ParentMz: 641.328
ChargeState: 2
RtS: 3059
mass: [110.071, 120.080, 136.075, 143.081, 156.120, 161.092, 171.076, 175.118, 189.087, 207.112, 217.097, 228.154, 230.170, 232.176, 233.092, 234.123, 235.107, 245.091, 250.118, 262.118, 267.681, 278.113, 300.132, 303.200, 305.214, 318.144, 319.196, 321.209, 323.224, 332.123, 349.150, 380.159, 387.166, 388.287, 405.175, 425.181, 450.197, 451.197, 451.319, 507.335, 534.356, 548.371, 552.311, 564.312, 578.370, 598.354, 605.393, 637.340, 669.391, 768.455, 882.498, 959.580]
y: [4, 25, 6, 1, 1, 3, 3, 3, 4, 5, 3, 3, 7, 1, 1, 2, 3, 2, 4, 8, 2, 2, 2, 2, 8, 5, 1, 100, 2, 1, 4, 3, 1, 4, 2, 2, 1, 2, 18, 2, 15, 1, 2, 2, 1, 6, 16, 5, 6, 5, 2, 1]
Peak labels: y1 at 451.319 | y2 at 598.354 | y3 at 669.391 | b2 at 189.087 | b4 at 450.197 | y2-CH4SO at 534.356 | y3-CH4SO at 605.393 | y4-CH4SO at 768.455 | y5-CH4SO at 882.498 | b2-H2O at 171.076 | b3-H2O at 318.144 | a2 at 161.092 | internal SFN at 349.150 | internal FNY at 425.181 | Imm-F at 120.080 | Imm-Y at 136.075 | intact tag at 305.214
Best match: TSFNYAM[+15.9949]K[+304.2071], 0.99
Modifications: oxidation on M7 and a TMTpro tag on K8; Intensity explained: 40%; Backbone bonds with an ion: 5 of 7; Source protein: NAD(P)H dehydrogenase [quinone] 1 (Nqo1, Q64669); Location: 16-23; Neutral mass: 1280.641 Da; Residues the ladder does not order: T1-S2, F3-N4

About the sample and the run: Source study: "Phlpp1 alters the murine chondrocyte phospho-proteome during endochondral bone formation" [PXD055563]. The material is from Mus musculus. Enzyme: trypsin. These spectra were measured on Orbitrap Fusion Lumos.